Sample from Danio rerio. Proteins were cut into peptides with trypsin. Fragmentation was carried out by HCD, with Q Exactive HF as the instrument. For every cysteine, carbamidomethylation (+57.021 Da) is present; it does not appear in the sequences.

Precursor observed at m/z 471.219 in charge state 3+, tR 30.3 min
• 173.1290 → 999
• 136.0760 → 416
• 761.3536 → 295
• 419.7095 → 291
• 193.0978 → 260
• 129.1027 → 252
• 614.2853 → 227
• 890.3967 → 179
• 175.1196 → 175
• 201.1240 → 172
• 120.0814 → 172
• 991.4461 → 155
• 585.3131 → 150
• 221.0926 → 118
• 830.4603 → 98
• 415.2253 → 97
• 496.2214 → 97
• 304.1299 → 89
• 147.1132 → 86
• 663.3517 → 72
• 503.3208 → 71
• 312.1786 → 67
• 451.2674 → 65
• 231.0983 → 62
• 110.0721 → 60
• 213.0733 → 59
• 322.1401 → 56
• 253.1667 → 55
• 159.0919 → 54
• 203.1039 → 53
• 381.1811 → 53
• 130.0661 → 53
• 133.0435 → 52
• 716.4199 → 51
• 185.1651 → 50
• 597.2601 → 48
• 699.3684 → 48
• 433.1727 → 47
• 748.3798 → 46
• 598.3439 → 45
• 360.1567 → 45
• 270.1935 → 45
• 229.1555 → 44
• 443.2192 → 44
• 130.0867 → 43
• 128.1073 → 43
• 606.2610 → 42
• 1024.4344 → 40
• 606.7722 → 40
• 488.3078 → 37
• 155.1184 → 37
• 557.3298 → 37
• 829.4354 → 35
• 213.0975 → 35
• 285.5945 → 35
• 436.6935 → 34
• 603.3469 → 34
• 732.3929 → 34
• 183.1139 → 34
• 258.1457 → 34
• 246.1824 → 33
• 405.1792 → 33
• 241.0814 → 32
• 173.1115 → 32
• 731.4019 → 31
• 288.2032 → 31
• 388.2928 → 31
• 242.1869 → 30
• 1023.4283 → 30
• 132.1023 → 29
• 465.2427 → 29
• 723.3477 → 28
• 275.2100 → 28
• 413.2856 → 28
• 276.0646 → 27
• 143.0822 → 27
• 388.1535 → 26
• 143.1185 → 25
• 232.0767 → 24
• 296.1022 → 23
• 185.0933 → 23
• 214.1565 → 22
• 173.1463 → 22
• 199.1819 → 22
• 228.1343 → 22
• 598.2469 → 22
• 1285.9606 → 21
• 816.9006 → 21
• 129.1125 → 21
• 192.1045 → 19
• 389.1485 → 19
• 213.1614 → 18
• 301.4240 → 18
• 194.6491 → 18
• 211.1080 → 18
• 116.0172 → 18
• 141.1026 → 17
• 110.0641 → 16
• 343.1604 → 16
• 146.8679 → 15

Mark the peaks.
ion	m/z
a2	173.1290
Y immonium	136.0760
y6	761.3536
int GY-CO	193.0978
y5	614.2853
y7	890.3967
y1	175.1196
b2	201.1240
F immonium	120.0814
y8	991.4461
int GY	221.0926
y8++	496.2214
int GYT-H2O	304.1299
y2	312.1786
int TE	231.0983
H immonium	110.0721
int GYT	322.1401
int TE-CO	203.1039
y6++	381.1811
y5-NH3	597.2601
y3	443.2192
y7-H2O++	436.6935
b2-H2O	183.1139
b3	258.1457
R immonium	129.1125

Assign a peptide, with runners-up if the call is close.
TVGYTEFGNMHR (prob. 99%)
Probably mixed in: LRWEYCDLKK/3 at m/z 470.91, with y1 147.1132, b2 270.1935, y2 275.2100, y3 388.2928, y4 503.3208, b4 585.3131, y5 663.3517, b5 748.3798